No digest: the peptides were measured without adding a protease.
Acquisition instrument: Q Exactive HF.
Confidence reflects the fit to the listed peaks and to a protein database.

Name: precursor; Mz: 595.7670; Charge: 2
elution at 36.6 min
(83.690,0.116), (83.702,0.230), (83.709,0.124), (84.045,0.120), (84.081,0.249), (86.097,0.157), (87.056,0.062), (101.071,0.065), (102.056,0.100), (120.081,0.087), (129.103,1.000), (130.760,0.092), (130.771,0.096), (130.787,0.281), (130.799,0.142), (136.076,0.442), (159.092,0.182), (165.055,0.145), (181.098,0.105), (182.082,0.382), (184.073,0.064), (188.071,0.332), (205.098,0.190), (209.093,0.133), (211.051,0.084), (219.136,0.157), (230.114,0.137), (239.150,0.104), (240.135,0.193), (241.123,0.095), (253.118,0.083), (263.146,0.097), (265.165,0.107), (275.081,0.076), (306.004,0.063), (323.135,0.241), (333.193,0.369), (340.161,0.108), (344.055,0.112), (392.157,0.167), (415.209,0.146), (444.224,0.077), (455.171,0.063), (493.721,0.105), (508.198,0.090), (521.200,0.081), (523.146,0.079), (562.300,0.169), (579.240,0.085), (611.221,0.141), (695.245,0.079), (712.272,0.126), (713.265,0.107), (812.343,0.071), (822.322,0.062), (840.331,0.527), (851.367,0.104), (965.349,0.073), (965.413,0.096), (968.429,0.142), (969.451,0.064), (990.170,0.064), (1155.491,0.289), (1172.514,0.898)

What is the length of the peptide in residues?
9 residues.

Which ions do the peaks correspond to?
205.098 is y1+ +W, 333.193 is y2+ +K, 562.300 is y4+ +TQ, 851.367 is y6+ +C(cam)E, 965.413 is y7+ +N, 340.161 is b3+ +QPN, 493.721 is b8++, 444.224 is y3-NH3+, 209.093 is b2-NH3+, 323.135 is b3-NH3+, 611.221 is b5-H2O+, 712.272 is b6-H2O+, 713.265 is b6-NH3+, 840.331 is b7-H2O+, 968.429 is b8-H2O+, 101.071 is a1+, 84.045 is imm(E-H2O), 84.081 is imm(K-NH3), 87.056 is imm(N), 102.056 is imm(E), 159.092 is imm(W)

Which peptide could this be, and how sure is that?
QPNC(cam)ETQKW
Estimated confidence: secure

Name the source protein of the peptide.
Histone-lysine N-methyltransferase, H3 lysine-36 specific (NSD1, Q96L73), residues 2024 to 2032.

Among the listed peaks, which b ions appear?
b3 and b8.

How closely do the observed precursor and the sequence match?
Calc. m/z 595.7666, error +0.7 ppm.